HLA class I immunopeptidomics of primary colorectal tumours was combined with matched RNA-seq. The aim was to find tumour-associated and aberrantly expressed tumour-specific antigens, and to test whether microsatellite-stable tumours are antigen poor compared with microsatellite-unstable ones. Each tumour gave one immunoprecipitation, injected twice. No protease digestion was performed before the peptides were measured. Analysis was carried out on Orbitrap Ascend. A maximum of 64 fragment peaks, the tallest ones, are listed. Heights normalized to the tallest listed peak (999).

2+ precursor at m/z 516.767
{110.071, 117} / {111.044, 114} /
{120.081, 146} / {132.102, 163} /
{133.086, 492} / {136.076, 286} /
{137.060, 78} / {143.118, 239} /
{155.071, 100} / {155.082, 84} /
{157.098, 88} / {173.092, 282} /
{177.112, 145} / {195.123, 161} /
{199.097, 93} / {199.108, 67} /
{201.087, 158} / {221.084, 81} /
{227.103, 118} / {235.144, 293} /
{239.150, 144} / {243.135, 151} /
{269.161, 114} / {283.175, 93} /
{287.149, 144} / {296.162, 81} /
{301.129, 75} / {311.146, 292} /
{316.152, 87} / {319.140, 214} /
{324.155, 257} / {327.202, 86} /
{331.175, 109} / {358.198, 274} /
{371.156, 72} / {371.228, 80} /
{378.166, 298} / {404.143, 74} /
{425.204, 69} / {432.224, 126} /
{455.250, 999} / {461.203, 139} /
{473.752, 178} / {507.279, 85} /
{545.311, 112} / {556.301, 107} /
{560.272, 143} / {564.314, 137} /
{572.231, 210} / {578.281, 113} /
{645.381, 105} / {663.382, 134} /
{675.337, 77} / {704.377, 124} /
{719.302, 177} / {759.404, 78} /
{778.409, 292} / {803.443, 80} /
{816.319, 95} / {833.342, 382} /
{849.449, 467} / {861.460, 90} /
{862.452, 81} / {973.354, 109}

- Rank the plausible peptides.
  VYDVTPPEL
Certainty: near certain, 99%
Other contenders: n/a

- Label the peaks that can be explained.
  y_1 = 132.102 | imm. Y = 136.076 | a_2 = 235.144 | y_2-H2O = 243.135 | TPP internal = 296.162 | DVT internal = 316.152 | PPE internal = 324.155 | y_3 = 358.198 | b_3 = 378.166 | TPPE internal = 425.204 | y_4 = 455.250 | y_5 = 556.301 | b_5-H2O = 560.272 | b_5 = 578.281 | b_6 = 675.337

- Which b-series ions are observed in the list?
  b3, b5 and b6.

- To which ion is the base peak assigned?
  Peak m/z 455.250 -> y_4: the last 4 residues (PPEL), charge 1+.

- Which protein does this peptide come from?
  Translation initiation factor eIF2B subunit delta (EIF2B4, Q9UI10), residues 488 to 496.